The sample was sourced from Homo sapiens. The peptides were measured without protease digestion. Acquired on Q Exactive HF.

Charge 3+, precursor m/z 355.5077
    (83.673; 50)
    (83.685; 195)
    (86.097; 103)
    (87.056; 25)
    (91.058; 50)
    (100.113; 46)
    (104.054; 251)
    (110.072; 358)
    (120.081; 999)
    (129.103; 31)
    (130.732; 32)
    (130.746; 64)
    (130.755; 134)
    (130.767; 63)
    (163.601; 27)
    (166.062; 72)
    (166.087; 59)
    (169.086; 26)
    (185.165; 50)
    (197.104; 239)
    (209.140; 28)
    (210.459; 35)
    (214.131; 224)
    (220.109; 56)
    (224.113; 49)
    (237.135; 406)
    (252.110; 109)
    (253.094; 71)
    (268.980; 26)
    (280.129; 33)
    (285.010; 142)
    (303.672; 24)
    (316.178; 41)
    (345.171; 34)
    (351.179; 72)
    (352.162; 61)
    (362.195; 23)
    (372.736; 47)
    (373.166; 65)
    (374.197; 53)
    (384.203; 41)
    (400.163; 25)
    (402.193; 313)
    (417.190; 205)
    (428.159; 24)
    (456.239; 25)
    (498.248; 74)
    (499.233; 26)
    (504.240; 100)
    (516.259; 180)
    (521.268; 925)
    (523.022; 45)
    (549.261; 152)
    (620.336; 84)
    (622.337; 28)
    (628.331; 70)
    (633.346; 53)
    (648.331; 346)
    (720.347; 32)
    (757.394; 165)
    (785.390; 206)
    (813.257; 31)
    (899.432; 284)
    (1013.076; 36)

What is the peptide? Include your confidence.
GRMGFVHNF
Probability: 0.99

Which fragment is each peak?
- 120.081: imm(F)
- 521.268: a5+
- 237.135: int VH
- 110.072: imm(H)
- 648.331: b6+
- 402.193: b4+
- 899.432: b8+
- 104.054: imm(M)
- 197.104: b2-NH3+
- 214.131: b2+
- 785.390: b7+
- 417.190: y3+
- 516.259: y4+
- 757.394: a7+
- 549.261: b5+
- 252.110: int HN
- 620.336: a6+
- 498.248: y4-H2O+
- 351.179: int VHN
- 352.162: y6-NH3++
- 166.087: y1+
- 374.197: a4+
- 224.113: int HN-CO
- 384.203: int FVH
- 345.171: b3+
- 280.129: y2+
- 720.347: y6+
- 209.140: int VH-CO
- 499.233: y4-NH3+
- 400.163: y3-NH3+
- 87.056: imm(N)

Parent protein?
RAS guanyl-releasing protein 2 (RASGRP2, Q7LDG7), residues 493 to 501.

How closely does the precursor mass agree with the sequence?
theoretical_mz=355.5080; error=-0.8 ppm.

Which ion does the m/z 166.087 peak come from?
The peak at m/z 166.087 comes from y1+, that is, the last residue (F), charge 1+.

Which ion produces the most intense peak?
That peak, m/z 120.081, is imm(F): the immonium ion of phenylalanine.